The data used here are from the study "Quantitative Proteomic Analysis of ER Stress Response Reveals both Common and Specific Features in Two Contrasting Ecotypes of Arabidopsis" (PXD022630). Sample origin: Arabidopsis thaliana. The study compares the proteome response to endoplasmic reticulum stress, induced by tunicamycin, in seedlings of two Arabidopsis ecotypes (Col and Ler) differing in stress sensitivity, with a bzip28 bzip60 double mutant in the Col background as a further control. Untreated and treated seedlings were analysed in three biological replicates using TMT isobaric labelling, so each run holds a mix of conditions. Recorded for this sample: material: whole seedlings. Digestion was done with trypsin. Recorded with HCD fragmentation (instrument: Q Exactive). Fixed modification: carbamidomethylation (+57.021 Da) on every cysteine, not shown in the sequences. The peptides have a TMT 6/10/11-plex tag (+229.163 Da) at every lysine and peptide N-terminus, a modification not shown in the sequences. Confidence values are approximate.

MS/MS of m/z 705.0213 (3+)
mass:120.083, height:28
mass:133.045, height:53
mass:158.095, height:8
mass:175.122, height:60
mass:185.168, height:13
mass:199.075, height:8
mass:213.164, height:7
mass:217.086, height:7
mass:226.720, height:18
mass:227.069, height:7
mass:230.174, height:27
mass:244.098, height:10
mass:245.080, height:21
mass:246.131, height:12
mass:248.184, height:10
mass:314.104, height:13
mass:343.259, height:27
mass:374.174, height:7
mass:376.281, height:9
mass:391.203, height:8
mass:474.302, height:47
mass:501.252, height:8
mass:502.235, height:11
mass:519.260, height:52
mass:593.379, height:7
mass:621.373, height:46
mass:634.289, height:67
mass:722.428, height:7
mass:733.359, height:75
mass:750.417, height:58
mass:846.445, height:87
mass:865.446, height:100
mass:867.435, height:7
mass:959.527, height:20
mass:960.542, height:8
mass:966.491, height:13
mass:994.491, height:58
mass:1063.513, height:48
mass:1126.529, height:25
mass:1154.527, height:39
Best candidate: LMFEDECILVDQTDR (almost certain, 99%)
Mods: only the fixed ones | Explained intensity: 90% | From protein: isopentenyl-diphosphate Delta-isomerase (AXX17_At3g02050, A0A178V9S3) | Measured neutral mass: 2112.042 Da | Stretches of unproven order: T13-D14
Marked peaks:
mass:120.083, height:28, annotation:immonium F
mass:133.045, height:53, annotation:immonium C(cam)
mass:158.095, height:8, annotation:y1-NH3
mass:175.122, height:60, annotation:y1
mass:185.168, height:13, annotation:internal LV-CO
mass:199.075, height:8, annotation:internal TD-H2O
mass:213.164, height:7, annotation:internal LV
mass:217.086, height:7, annotation:internal TD
mass:226.720, height:18, annotation:unassigned
mass:227.069, height:7, annotation:internal ED-H2O
mass:230.174, height:27, annotation:cleaved tag
mass:244.098, height:10, annotation:internal DQ
mass:245.080, height:21, annotation:internal ED
mass:246.131, height:12, annotation:unassigned
mass:248.184, height:10, annotation:unassigned
mass:314.104, height:13, annotation:unassigned
mass:343.259, height:27, annotation:b1
mass:374.174, height:7, annotation:y3-NH3
mass:376.281, height:9, annotation:unassigned
mass:391.203, height:8, annotation:y3
mass:474.302, height:47, annotation:b2
mass:501.252, height:8, annotation:y4-H2O
mass:502.235, height:11, annotation:y4-NH3
mass:519.260, height:52, annotation:y4
mass:593.379, height:7, annotation:a3
mass:621.373, height:46, annotation:b3
mass:634.289, height:67, annotation:y5
mass:722.428, height:7, annotation:a4
mass:733.359, height:75, annotation:y6
mass:750.417, height:58, annotation:b4
mass:846.445, height:87, annotation:y7
mass:865.446, height:100, annotation:b5
mass:867.435, height:7, annotation:unassigned
mass:959.527, height:20, annotation:y8
mass:960.542, height:8, annotation:y8+i
mass:966.491, height:13, annotation:a6
mass:994.491, height:58, annotation:b6
mass:1063.513, height:48, annotation:unassigned
mass:1126.529, height:25, annotation:a7
mass:1154.527, height:39, annotation:b7